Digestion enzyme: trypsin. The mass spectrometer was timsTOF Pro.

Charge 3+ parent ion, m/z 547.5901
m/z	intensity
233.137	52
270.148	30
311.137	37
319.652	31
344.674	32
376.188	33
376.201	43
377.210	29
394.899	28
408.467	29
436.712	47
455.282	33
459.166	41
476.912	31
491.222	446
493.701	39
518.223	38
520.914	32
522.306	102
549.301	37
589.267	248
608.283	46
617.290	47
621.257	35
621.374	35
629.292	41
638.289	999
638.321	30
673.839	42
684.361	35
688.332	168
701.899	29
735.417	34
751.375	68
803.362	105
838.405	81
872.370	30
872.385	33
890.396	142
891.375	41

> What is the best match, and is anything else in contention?
M(+15.99)LQEAVDSLFDNSR (0.99)

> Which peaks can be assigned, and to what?
y5-NH3++ = 311.14; y5++ = 319.65; y3 = 376.19; y4 = 491.22; b4 = 518.22; b5 = 589.27; y5-NH3 = 621.26; y5 = 638.29; b6 = 688.33; y6 = 751.38; b7 = 803.36; y7 = 838.41; b8-H2O = 872.39; b8 = 890.40

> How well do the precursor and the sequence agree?
Against the calculated m/z of 547.5910, the error is -1.7 ppm.

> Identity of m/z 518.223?
The peak at m/z 518.223 is b4: the first 4 residues (MLQE), charge 1+.

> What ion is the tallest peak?
Assignment for m/z 638.289: y5, i.e. the last 5 residues (FDNSR), charge 1+.

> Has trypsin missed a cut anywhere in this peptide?
There are none.